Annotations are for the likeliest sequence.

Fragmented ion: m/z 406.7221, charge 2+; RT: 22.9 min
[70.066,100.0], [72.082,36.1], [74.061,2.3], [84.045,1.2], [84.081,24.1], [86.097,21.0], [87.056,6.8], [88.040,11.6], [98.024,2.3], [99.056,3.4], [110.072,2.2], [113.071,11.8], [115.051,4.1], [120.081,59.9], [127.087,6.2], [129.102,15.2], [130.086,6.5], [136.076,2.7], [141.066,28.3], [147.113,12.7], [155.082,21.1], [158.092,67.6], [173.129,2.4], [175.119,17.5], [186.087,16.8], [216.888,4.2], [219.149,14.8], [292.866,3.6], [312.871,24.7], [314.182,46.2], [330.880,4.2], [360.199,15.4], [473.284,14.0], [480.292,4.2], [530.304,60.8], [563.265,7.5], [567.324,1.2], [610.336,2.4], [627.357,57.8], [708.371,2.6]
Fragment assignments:
175.119  y1
360.199  y3
473.284  y4
530.304  y5
627.357  y6
314.182  y6++
186.087  b2
610.336  y6-NH3
87.056  a1
158.092  a2
127.087  internal PG-CO
155.082  internal PG
70.066  imm(P)
84.045  imm(Q-NH3)
86.097  imm(L/I)
Hits:
- NAPGLGQR: 0.99
Chemical formula: C33H57N13O11
Calculated mass: 811.4300 Da
Error: -0.5 ppm
Backbone bonds with an ion: 5 of 7
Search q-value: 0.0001
Measured neutral mass: 811.430 Da

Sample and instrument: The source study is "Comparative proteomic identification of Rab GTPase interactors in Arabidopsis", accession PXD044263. The sample was prepared from Arabidopsis thaliana. Experimental condition: strain: Col-0; material: roots; treatment: naphthyl acetic acid; dose: 5 µM; time: 3 days after treatment (17 days growth); medium: 0.3x Murashige and Skoog, 1% sucrose, liquid; extract: anti-GFP co-immunoprecipitation of crosslinked microsomes. Enzyme used for proteolysis: trypsin. For these measurements the instrument was Q Exactive.